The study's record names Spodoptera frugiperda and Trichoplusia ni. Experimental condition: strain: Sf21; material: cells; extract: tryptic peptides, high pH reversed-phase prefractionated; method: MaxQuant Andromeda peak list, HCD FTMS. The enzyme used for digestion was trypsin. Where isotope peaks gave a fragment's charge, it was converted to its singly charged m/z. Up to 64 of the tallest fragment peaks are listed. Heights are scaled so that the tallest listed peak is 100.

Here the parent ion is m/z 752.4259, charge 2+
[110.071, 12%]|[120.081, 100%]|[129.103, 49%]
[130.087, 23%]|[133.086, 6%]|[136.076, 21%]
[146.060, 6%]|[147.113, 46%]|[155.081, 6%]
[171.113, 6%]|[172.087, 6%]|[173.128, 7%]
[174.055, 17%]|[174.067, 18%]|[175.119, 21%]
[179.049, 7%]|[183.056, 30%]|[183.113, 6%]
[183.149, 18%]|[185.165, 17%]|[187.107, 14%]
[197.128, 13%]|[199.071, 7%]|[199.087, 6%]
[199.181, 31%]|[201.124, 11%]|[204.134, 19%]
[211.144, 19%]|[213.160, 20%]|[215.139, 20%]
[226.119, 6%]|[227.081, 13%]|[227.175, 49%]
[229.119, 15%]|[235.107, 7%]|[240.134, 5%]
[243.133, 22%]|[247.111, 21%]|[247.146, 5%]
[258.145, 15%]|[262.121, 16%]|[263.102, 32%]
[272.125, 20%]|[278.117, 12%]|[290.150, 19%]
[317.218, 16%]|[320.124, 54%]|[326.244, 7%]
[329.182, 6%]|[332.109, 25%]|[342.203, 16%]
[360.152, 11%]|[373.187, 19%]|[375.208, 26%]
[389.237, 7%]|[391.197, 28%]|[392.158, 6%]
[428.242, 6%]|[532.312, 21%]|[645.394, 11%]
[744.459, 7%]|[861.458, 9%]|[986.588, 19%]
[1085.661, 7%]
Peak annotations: 147.113 = y1 +K; 204.134 = y2 +G; 317.218 = y3 +I; 532.312 = y5 +SQ; 645.394 = y6 +L; 744.459 = y7 +V; 986.588 = y9 +LE; 1085.661 = y10 +V; 263.102 = b2 +FD; 320.124 = b3 +G; 129.103 = y1-H2O; 130.087 = y1-NH3; 187.107 = y2-NH3; 235.107 = a2; 272.125 = internal-DGV; 329.182 = internal-LSQ; 342.203 = internal-VLE; 120.081 = imm. F
Proposed sequence: FDGVVLEVLSQIGK - almost certain
PTMs: none
Chemical formula: C69H114N16O21
Monoisotopic mass: 1502.8344 Da
Mass error: +1.9 ppm
Explained intensity: 41%